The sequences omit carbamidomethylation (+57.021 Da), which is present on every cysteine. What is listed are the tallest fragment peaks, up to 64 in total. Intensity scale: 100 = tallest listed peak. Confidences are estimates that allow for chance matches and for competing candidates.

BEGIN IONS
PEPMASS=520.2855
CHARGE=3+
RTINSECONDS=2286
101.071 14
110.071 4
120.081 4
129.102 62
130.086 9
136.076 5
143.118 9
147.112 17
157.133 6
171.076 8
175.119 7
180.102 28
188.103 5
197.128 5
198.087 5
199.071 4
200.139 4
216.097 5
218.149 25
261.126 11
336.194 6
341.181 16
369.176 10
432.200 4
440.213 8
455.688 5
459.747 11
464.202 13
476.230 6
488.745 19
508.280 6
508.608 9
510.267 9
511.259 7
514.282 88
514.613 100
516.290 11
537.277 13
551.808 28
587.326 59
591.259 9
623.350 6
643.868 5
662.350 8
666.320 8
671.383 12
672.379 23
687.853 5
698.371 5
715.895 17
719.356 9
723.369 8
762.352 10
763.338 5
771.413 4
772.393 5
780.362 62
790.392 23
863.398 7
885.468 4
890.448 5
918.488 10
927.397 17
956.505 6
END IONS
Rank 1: QSGLAALKAKDEEAK (confidence 99%)
Formula: C66H115N19O24; Calculated mass: 1557.8362 Da; Share of listed intensity explained: 63%; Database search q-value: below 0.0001; Species: Bacteroides intestinalis; Observed mass: 1557.835 Da; Residues whose order the peaks leave open: none
Identified fragments:
ion	m/z
a1	101.071
y1-18	129.102
y1-17	130.086
y1	147.112
a2	188.103
b2-18	198.087
b2-17	199.071
y2-18	200.139
b2	216.097
y2	218.149
b4-17	369.176
b5-17	440.213
y8^2+	459.747
y4	476.230
b6-18	510.267
precursor-18^3+	514.282
precursor-17^3+	514.613
y9^2+	516.290
y10^2+	551.808
y11^2+	587.326
y5	591.259
b7-18	623.350
y12^2+	643.868
b13-18^2+	662.350
y13^2+	672.379
y14^2+	715.895
y6	719.356
y7	790.392
y8	918.488
Probable second peptide in the scan: IM[Oxidation]NESQFR, 2+, precursor 520.74. Ions: y1 175.119, b2 261.126, y4 537.277, y5 666.320, y6 780.362, y7 927.397

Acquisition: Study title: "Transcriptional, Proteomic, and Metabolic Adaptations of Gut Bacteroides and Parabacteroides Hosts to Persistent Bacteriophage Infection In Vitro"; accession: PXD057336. Digestion enzyme: trypsin. Fragmentation by HCD; spectra measured on Orbitrap Exploris 480.